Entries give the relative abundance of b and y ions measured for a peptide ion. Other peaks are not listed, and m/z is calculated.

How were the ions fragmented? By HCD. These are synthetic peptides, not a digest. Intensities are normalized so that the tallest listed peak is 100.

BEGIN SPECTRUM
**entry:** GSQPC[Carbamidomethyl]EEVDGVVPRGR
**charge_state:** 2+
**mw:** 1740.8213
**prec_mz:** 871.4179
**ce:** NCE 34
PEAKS
(145.061 3) [b2]
(175.119 11) [y1]
(232.140 13) [y2]
(273.119 5) [b3]
(370.172 3) [b4]
(477.778 8) [y9²⁺]
(485.294 19) [y4]
(530.203 2) [b5]
(542.299 6) [y10²⁺]
(584.363 32) [y5]
(606.820 3) [y11²⁺]
(659.245 2) [b6]
(735.362 58) [y13²⁺]
(740.453 100) [y7]
(788.288 4) [b7]
(799.391 3) [y14²⁺]
(842.907 2) [y15²⁺]
(855.480 8) [y8]
(887.356 5) [b8]
(954.548 6) [y9]
(1002.383 7) [b9]
(1083.591 6) [y10]
(1212.633 2) [y11]
(1372.664 2) [y12]
(1469.717 7) [y13]
(1510.695 2) [b14]
END SPECTRUM

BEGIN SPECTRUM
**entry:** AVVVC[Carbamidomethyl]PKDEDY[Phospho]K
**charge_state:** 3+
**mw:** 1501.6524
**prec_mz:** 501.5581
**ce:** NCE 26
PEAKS
(147.113 2) [y1]
(171.113 16) [b2]
(270.181 2) [b3]
(390.142 9) [y2]
(487.697 3) [y7²⁺]
(567.712 24) [y8²⁺]
(617.247 25) [y9²⁺]
(666.781 100) [y10²⁺]
(716.315 4) [y11²⁺]
(749.239 1) [y5]
(974.387 11) [y7]
(1134.417 2) [y8]
END SPECTRUM

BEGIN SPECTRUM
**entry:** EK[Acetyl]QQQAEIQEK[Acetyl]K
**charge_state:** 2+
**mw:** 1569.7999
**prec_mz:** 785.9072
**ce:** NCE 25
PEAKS
(147.113 20) [y1]
(300.155 38) [b2]
(317.218 33) [y2]
(428.214 19) [b3]
(446.261 39) [y3]
(572.304 7) [y9²⁺]
(574.320 77) [y4]
(636.333 33) [y10²⁺]
(684.331 12) [b5]
(687.404 52) [y5]
(721.386 10) [y11²⁺]
(755.368 12) [b6]
(816.446 64) [y6]
(884.411 11) [b7]
(887.483 100) [y7]
(997.495 20) [b8]
(1015.542 59) [y8]
(1125.553 10) [b9]
(1143.600 53) [y9]
(1271.659 55) [y10]
(1424.702 4) [b11]
END SPECTRUM

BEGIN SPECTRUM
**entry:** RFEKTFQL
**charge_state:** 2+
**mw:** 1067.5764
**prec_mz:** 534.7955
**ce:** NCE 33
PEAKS
(132.102 34) [y1]
(260.160 34) [y2]
(304.177 29) [b2]
(331.685 16) [b5²⁺]
(383.211 10) [y6²⁺]
(405.219 40) [b6²⁺]
(433.219 99) [b3]
(469.248 26) [b7²⁺]
(561.314 74) [b4]
(662.362 51) [b5]
(809.430 100) [b6]
(937.489 20) [b7]
END SPECTRUM

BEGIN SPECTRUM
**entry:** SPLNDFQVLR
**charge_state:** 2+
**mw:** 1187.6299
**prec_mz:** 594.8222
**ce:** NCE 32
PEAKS
(175.119 18) [y1]
(185.092 43) [b2]
(288.203 13) [y2]
(298.176 17) [b3]
(387.271 12) [y3]
(412.219 6) [b4]
(502.780 2) [y8²⁺]
(515.330 18) [y4]
(527.246 6) [b5]
(551.306 37) [y9²⁺]
(662.398 45) [y5]
(674.314 1) [b6]
(777.425 40) [y6]
(802.373 1) [b7]
(891.468 100) [y7]
(901.441 2) [b8]
(1004.552 50) [y8]
(1014.525 2) [b9]
(1101.605 2) [y9]
END SPECTRUM

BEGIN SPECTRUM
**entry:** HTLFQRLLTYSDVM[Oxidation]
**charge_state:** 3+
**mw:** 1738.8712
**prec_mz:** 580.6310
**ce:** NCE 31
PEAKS
(166.053 100) [y1]
(239.114 23) [b2]
(265.122 16) [y2]
(352.198 3) [b3]
(392.217 2) [b6²⁺]
(448.759 3) [b7²⁺]
(467.181 4) [y4]
(499.266 2) [b4]
(505.301 11) [b8²⁺]
(555.825 14) [b9²⁺]
(627.325 1) [b5]
(637.356 8) [b10²⁺]
(680.872 7) [b11²⁺]
(738.386 99) [b12²⁺]
(787.920 8) [b13²⁺]
(896.510 1) [b7]
(1009.594 3) [b8]
(1475.764 5) [b12]
END SPECTRUM

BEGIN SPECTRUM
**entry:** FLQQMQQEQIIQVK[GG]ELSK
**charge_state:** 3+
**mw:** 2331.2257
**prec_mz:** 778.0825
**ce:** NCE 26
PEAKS
(147.113 16) [y1]
(234.145 33) [y2]
(261.160 53) [b2]
(347.229 16) [y3]
(389.218 40) [b3]
(476.271 21) [y4]
(517.277 29) [b4]
(529.814 19) [y8²⁺]
(586.356 7) [y9²⁺]
(648.317 33) [b5]
(718.409 59) [y5]
(776.376 21) [b6]
(817.478 50) [y6]
(842.965 13) [y13²⁺]
(904.435 19) [b7]
(908.485 12) [y14²⁺]
(928.988 8) [b14²⁺]
(945.536 100) [y7]
(972.515 8) [y15²⁺]
(1033.477 12) [b8]
(1036.544 12) [y16²⁺]
(1058.620 94) [y8]
(1161.536 30) [b9]
(1171.704 21) [y9]
(1274.620 16) [b10]
END SPECTRUM

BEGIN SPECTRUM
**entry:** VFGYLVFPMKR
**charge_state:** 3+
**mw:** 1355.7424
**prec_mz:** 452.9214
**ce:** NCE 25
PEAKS
(175.119 6) [y1]
(247.144 15) [b2]
(266.157 8) [y4²⁺]
(304.166 3) [b3]
(339.691 9) [y5²⁺]
(389.226 8) [y6²⁺]
(434.254 4) [y3]
(445.768 22) [y7²⁺]
(527.299 11) [y8²⁺]
(531.307 43) [y4]
(555.810 100) [y9²⁺]
(580.313 8) [b5]
(629.344 63) [y10²⁺]
(678.376 55) [y5]
(679.381 20) [b6]
(777.444 36) [y6]
(890.528 13) [y7]
END SPECTRUM

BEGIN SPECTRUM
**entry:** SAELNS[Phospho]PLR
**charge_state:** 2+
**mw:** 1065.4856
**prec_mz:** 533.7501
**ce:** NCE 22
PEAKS
(159.076 83) [b2]
(175.119 27) [y1]
(288.119 87) [b3]
(385.256 28) [y3]
(390.194 8) [y6²⁺]
(401.203 25) [b4]
(454.716 71) [y7²⁺]
(490.234 25) [y8²⁺]
(515.246 14) [b5]
(552.254 37) [y4]
(666.297 97) [y5]
(779.381 100) [y6]
(908.424 76) [y7]
END SPECTRUM

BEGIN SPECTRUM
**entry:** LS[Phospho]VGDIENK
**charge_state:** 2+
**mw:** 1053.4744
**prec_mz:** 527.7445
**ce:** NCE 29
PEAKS
(147.113 19) [y1]
(261.156 41) [y2]
(281.090 16) [b2]
(390.198 22) [y3]
(503.282 26) [y4]
(618.309 11) [y5]
(675.331 100) [y6]
(774.399 35) [y7]
(941.398 15) [y8]
END SPECTRUM

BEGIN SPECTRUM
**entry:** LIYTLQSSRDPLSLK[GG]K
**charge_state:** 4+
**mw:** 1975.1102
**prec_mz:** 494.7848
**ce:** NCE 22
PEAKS
(147.113 3) [y1]
(227.175 33) [b2]
(295.187 4) [y4²⁺]
(389.251 6) [y2]
(390.239 2) [b3]
(400.255 4) [y6²⁺]
(458.256 3) [y11³⁺]
(491.286 9) [b4]
(495.951 8) [y12³⁺]
(502.335 7) [y3]
(529.634 5) [y13³⁺]
(579.336 6) [y9²⁺]
(583.988 100) [y14³⁺]
(589.367 34) [y4]
(604.370 4) [b5]
(622.852 46) [y10²⁺]
(637.841 11) [b11²⁺]
(686.881 35) [y11²⁺]
(702.451 2) [y5]
(743.423 37) [y12²⁺]
(793.947 19) [y13²⁺]
(794.441 15) [b14²⁺]
(799.504 3) [y6]
(819.461 3) [b7]
(875.478 2) [y14²⁺]
(1177.621 3) [b10]
END SPECTRUM

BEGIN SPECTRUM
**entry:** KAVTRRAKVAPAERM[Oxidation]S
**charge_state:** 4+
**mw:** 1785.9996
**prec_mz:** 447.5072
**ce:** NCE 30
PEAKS
(106.050 3) [y1]
(353.663 74) [y6²⁺]
(361.237 27) [b10³⁺]
(389.182 4) [y7²⁺]
(392.251 5) [b7²⁺]
(393.588 28) [b11³⁺]
(409.186 17) [y3]
(417.267 17) [b12³⁺]
(456.299 13) [b8²⁺]
(460.281 4) [b13³⁺]
(505.833 15) [b9²⁺]
(512.314 10) [b14³⁺]
(529.963 3) [y14³⁺]
(538.229 66) [y4]
(541.351 100) [b10²⁺]
(553.642 29) [y15³⁺]
(609.266 70) [y5]
(625.396 11) [b12²⁺]
(689.917 3) [b13²⁺]
(706.319 42) [y6]
END SPECTRUM